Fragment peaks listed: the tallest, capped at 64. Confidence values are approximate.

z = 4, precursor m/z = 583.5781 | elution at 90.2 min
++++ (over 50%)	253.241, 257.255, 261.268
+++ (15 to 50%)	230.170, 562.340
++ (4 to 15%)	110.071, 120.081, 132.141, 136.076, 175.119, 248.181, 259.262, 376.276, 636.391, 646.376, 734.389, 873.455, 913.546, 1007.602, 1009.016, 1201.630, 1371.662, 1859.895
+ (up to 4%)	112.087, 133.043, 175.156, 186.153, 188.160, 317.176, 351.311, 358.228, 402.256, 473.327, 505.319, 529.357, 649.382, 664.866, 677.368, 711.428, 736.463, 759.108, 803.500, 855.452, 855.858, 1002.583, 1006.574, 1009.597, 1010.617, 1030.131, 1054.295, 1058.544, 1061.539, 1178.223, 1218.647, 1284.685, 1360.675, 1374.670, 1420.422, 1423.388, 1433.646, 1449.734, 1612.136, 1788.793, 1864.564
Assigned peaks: 376.276 is y1 | 505.319 is y2 | 562.340 is y3 | 677.368 is y4 | 734.389 is y5 | 803.500 is b3 | 402.256 is b3^2+ | 664.866 is b8^2+ | 873.455 is y6-NH3 | 1201.630 is y10-NH3 | 112.087 is immonium R-NH3 | 120.081 is immonium F | 136.076 is immonium Y | 230.170 is cleaved tag
Candidates:
#1 (+229.16)-K(+229.16)TDFYTGGLRGDGEK(+229.16) | near certain, 99%
Modified residues: a TMT 6/10/11-plex tag on the N-terminus, a TMT 6/10/11-plex tag on K1 and a TMT 6/10/11-plex tag on K15; Monoisotopic mass: 2330.2839 Da; Precursor error: -0.3 ppm; Intensity explained: 23%; Bonds covered: 7 of 14; Protein's organism: Mytilus galloprovincialis

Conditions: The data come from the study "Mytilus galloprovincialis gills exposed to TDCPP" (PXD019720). The sample is from Mytilus galloprovincialis. Protein cleavage by trypsin. Measured on LTQ Orbitrap Elite.